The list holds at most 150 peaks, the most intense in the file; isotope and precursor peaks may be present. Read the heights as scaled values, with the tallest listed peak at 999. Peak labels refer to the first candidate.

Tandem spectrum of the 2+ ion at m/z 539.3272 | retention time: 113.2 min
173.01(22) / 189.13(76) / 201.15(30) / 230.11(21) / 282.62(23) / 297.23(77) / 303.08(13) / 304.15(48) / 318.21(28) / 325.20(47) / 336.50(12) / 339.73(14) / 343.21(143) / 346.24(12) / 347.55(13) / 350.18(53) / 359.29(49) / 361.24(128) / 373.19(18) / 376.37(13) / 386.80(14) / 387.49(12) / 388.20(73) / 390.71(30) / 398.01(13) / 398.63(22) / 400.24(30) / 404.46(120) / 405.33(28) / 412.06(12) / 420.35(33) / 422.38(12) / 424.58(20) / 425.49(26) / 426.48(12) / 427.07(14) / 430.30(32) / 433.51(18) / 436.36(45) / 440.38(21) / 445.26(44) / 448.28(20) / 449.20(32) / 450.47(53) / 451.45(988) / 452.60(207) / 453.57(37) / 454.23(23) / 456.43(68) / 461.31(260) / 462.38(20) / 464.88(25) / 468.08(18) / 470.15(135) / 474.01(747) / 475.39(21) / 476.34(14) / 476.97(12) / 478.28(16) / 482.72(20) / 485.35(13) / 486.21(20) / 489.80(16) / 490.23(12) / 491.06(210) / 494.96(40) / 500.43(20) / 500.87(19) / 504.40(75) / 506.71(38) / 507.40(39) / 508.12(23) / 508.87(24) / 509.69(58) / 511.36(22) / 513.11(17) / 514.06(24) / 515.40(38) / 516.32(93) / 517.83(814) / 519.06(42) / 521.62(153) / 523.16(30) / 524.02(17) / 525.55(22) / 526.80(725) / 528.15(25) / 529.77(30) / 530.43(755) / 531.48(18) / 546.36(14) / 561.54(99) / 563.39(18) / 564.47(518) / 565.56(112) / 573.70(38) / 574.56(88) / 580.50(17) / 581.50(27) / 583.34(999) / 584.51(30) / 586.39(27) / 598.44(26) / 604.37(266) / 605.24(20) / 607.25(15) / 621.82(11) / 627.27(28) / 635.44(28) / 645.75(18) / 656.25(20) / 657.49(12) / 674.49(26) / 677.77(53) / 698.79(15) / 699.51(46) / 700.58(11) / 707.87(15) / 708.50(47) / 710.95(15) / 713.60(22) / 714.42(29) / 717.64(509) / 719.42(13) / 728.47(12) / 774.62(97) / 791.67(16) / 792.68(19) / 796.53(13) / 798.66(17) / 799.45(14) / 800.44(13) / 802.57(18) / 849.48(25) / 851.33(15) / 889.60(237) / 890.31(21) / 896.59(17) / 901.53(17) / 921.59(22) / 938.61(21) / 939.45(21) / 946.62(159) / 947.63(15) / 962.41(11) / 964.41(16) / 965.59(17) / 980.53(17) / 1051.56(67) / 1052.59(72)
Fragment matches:
mz,ion
189.13,y2
304.15,y3
361.24,y4
474.01,y5
561.54,y6
674.49,y7
404.46,b1
604.37,b3
717.64,b4
774.62,b5
889.60,b6
946.62,b7
343.21,y4-H2O
456.43,y5-H2O
586.39,b3-H2O
699.51,b4-H2O
530.43,precursor-H2O++
405.33,b1 isotope
605.24,b3 isotope
700.58,b4-H2O isotope
947.63,b7 isotope
Hits: {"(+304.21)-VLSIGDGI": 0.99}
Mods: a TMTpro tag on the N-terminus; Formula: C42[13C]7H85N9[15N]2O15; Calculated monoisotopic mass: 1076.6402 Da; Precursor mass error: -0.3 ppm; Matched intensity: 31%; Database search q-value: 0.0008; Organism: Mus musculus; Cleavage: one end was not made by the enzyme; Order not shown by the fragments: none

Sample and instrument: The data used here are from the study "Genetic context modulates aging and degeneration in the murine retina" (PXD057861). Organism(s): Mus musculus. Recorded for this sample: material: retina; mixed conditions: nine mouse strains at 4, 12 and 18 months, both sexes, plus pooled carrier channel. The enzyme used for digestion was trypsin. MS2 spectra: CID, acquired on Orbitrap Eclipse. The fragment scans are low resolution (about ±0.5 m/z).